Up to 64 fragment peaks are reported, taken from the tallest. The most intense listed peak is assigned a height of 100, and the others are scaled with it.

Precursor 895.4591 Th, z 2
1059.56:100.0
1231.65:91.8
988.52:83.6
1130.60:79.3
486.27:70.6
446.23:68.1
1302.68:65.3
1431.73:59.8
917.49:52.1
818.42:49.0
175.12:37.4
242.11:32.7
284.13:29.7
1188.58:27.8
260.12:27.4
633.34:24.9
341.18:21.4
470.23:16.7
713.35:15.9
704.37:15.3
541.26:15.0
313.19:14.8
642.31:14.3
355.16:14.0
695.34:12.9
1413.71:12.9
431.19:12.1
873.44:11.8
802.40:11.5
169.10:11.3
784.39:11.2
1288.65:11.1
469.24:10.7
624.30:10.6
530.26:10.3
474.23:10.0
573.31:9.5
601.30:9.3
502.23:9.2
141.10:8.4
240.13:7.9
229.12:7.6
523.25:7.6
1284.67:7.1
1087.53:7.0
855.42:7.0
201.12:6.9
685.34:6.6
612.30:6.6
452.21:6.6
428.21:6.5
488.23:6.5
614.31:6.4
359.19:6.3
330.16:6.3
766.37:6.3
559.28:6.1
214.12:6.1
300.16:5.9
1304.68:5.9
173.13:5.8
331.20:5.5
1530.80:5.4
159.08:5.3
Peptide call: TGTVEATAAAVNAFPVDR
Probability correct: 0.99
PTMs: none
Elemental formula: C77H124N22O27
Matched intensity: 75%
Bonds covered: 14 of 17
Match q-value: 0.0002
Protein match: Peptidase M16 inactive domain protein (SRIMR7_10005, A0ABY3YWU7)
Position in protein: 417-434
Organism: Streptomyces rimosus
Order not fixed by the main ion series: T1-G2, P15-D17
Fragment matches:
1059.56:100.0 y10+
1231.65:91.8 y12+
988.52:83.6 y9+
1130.60:79.3 y11+
486.27:70.6 y4+
446.23:68.1 none
1302.68:65.3 y13+
1431.73:59.8 y14+
917.49:52.1 y8+
818.42:49.0 y7+
175.12:37.4 y1+
242.11:32.7 b3-H2O+
284.13:29.7 none
1188.58:27.8 none
260.12:27.4 b3+
633.34:24.9 y5+
341.18:21.4 b4-H2O+
470.23:16.7 b5-H2O+
713.35:15.9 b8-H2O+
704.37:15.3 y6+
541.26:15.0 b6-H2O+
313.19:14.8 internal-AAAV
642.31:14.3 b7-H2O+
355.16:14.0 none
695.34:12.9 none
1413.71:12.9 y14-H2O+
431.19:12.1 none
873.44:11.8 b10+
802.40:11.5 b9+
169.10:11.3 none
784.39:11.2 b9-H2O+
1288.65:11.1 none
469.24:10.7 y4-NH3+
624.30:10.6 none
530.26:10.3 none
474.23:10.0 none
573.31:9.5 none
601.30:9.3 none
502.23:9.2 none
141.10:8.4 none
240.13:7.9 none
229.12:7.6 internal-VE
523.25:7.6 none
1284.67:7.1 y13-H2O+
1087.53:7.0 none
855.42:7.0 b10-H2O+
201.12:6.9 internal-TV
685.34:6.6 none
612.30:6.6 none
452.21:6.6 none
428.21:6.5 none
488.23:6.5 b5+
614.31:6.4 none
359.19:6.3 b4+
330.16:6.3 none
766.37:6.3 none
559.28:6.1 none
214.12:6.1 internal-VN
300.16:5.9 internal-VEA
1304.68:5.9 none
173.13:5.8 internal-TV-CO
331.20:5.5 a4+
1530.80:5.4 y15+
159.08:5.3 b2+

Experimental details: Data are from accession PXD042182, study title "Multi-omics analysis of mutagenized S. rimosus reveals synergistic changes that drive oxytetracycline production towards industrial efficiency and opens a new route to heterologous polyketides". Organism of origin: Streptomyces rimosus subsp. rimosus. Recorded for this sample: material: cells. The peptides come from proteins digested with trypsin. MS/MS acquired on Q Exactive HF. Processing: isotope clusters collapsed and converted to charge 1; other peaks left as measured.